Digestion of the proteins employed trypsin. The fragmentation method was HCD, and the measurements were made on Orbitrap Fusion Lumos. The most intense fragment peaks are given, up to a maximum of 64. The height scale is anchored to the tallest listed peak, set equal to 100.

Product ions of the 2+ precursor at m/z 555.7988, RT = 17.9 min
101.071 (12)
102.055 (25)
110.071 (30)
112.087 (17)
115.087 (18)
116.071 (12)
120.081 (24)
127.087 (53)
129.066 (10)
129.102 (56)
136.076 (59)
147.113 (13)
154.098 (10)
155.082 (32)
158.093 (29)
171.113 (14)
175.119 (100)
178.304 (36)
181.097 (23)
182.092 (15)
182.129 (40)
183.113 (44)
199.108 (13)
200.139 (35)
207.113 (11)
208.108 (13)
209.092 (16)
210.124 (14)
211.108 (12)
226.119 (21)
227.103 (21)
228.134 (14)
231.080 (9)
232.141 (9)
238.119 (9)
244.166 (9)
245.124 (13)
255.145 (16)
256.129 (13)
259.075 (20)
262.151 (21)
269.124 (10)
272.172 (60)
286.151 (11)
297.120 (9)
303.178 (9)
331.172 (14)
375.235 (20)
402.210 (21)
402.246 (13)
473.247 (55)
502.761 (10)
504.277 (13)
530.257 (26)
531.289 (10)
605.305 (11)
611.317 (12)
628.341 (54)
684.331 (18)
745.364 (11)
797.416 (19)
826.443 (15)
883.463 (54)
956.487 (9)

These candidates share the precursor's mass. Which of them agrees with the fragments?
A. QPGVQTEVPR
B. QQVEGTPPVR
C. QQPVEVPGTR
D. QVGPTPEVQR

Final answer: D, QVGPTPEVQR. In terms of matched b and y ions, the counts are 4 for A, 1 for B, 1 for C and 8 for D.

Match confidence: 0.99
Fragment matches: 101.071 is a1 | 102.055 is Imm-E | 112.087 is Imm-R-NH3 | 158.093 is y1-NH3 | 175.119 is y1 | 200.139 is a2 | 210.124 is b2-H2O | 211.108 is b2-NH3 | 228.134 is b2 | 238.119 is internal GPT-H2O | 256.129 is internal GPT | 286.151 is y2-NH3 | 303.178 is y2 | 402.246 is y3 | 531.289 is y4 | 611.317 is y5-NH3 | 628.341 is y5 | 826.443 is y7 | 883.463 is y8